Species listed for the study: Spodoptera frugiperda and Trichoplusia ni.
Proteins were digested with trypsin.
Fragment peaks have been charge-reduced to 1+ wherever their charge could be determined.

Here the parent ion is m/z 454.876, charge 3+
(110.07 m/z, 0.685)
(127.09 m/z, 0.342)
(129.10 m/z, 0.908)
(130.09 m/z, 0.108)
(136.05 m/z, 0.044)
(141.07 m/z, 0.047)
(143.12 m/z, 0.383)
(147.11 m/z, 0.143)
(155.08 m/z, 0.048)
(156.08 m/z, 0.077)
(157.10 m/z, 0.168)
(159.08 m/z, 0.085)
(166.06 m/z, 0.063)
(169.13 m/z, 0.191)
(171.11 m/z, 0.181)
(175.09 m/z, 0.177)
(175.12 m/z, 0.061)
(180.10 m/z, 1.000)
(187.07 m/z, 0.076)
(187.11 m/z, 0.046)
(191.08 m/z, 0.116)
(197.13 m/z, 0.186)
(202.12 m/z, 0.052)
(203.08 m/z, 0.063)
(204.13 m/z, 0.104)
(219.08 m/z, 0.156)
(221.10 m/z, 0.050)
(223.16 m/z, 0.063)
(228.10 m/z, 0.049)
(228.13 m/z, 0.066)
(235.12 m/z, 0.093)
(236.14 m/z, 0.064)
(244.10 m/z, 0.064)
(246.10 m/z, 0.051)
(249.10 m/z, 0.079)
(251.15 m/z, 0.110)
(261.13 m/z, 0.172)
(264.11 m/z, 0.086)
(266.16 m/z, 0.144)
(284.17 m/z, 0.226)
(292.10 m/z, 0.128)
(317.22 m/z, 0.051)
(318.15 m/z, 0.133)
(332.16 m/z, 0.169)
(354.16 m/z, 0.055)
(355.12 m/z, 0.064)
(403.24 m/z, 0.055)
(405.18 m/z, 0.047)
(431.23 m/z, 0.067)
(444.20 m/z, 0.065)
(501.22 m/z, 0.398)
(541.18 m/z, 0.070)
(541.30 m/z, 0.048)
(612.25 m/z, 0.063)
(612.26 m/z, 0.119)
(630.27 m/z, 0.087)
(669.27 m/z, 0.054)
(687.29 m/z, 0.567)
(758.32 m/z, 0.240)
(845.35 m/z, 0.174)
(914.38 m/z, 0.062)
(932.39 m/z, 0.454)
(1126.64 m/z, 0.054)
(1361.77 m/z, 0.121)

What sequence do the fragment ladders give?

For the precursor at m/z 454.876 in charge state 3+, the neutral mass is 1361.606 Da.

y ladder as read from the C-terminus, with water plus a proton (19.018) as the base:
y1 147.11: +128.09 = K
y2 284.17: +137.06 = H
y3 444.20: +160.03 = C(+57.02)
y4 501.22: +57.02 = G
y5 630.27: +129.05 = E
y6 687.29: +57.02 = G
y7 758.32: +71.03 = A
y8 845.35: +87.03 = S
y9 932.39: +87.04 = S
From the final y ion to the whole peptide (MH+): 430.22 = residues left unassigned

b series from the N-terminal end, starting value H+ (1.007):
b2 261.13: +260.12 = maybe L/I + M(+15.99), or P + Y; order not shown
b3 332.16: +71.03 = A
b4 431.23: +99.07 = V

Reading, N- to C-terminus: <260.12>AVSSAGEGC[Carbamidomethyl]HK (unresolved stretches are given as masses).

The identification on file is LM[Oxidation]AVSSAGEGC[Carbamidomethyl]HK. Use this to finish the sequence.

260.12: LM[Oxidation], 260.119 by calculation
Whole peptide: calculated 1361.607 Da, measured 1361.606.

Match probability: 99%
Fragment assignments: {"110.07": "imm(H)", "129.10": "y1-H2O", "130.09": "y1-NH3", "147.11": "y1", "197.13": "b2-CH4SO", "261.13": "b2", "266.16": "y2-H2O", "284.17": "y2", "318.15": "internal-M[Oxidation]AV", "332.16": "b3", "355.12": "internal-GC[Carbamidomethyl]H", "403.24": "a4", "431.23": "b4", "444.20": "y3", "501.22": "y4", "541.30": "b6-CH4SO", "612.26": "y5-H2O", "630.27": "y5", "687.29": "y6", "758.32": "y7", "845.35": "y8", "914.38": "y9-H2O", "932.39": "y9"}